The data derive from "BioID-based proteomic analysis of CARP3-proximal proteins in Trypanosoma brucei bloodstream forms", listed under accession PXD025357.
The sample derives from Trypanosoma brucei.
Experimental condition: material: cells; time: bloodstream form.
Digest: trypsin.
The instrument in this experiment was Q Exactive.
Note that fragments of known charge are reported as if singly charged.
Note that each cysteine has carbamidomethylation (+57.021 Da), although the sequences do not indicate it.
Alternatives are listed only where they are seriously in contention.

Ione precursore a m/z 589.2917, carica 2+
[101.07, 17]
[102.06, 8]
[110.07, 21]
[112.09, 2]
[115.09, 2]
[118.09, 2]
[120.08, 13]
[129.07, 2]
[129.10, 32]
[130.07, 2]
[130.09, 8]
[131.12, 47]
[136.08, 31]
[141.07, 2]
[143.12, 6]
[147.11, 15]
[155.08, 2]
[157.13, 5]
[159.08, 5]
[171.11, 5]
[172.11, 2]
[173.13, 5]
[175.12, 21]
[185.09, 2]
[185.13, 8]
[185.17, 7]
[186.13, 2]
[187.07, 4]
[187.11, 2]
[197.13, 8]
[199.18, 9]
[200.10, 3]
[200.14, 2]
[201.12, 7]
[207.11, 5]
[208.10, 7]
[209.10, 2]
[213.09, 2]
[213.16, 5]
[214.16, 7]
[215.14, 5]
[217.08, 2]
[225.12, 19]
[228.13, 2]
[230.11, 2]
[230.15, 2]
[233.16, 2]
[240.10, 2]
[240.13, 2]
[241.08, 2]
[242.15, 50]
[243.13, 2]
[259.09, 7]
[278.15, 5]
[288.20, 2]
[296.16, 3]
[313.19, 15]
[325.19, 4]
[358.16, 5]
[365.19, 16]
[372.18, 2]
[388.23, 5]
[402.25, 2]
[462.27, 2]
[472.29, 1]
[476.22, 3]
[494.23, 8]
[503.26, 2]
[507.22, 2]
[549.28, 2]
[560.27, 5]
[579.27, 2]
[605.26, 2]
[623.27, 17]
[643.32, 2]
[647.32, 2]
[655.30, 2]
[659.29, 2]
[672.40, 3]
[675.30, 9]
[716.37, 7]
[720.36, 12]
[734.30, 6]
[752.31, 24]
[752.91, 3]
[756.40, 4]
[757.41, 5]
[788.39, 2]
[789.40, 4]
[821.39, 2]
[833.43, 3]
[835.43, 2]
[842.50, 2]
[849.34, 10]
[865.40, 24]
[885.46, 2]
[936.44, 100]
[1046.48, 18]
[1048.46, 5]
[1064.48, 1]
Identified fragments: 147.11 (y1 +K), 278.15 (y2 +M), 365.19 (y3 +S), 494.23 (y4 +E), 623.27 (y5 +E), 752.31 (y6 +E), 865.40 (y7 +L), 936.44 (y8 +A), 242.15 (b2 +LQ), 313.19 (b3 +A), 129.10 (y1-18), 130.09 (y1-17), 476.22 (y4-18), 605.26 (y5-18), 734.30 (y6-18), 1046.48 (y9-18), 225.12 (b2-17), 296.16 (b3-17), 214.16 (a2), 157.13 (internal AL-28), 172.11 (internal QA-28), 185.13 (internal AL), 200.10 (internal QA), 215.14 (internal LE-28), 217.08 (internal ES), 241.08 (internal EE-18), 243.13 (internal LE), 259.09 (internal EE), 372.18 (internal LEE), 101.07 (imm(Q)), 102.06 (imm(E))
Candidates, best first:
1. LQALEEESMK (prob. 99%)
Formula: C49H84N12O19S; Share of listed intensity explained: 55%; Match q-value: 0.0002; From protein: arginine--tRNA ligase (Tb11.46.0008, Q386W0); Taxon: Trypanosoma brucei; Measured neutral mass: 1176.569 Da; Residues whose order the peaks leave open: L1-Q2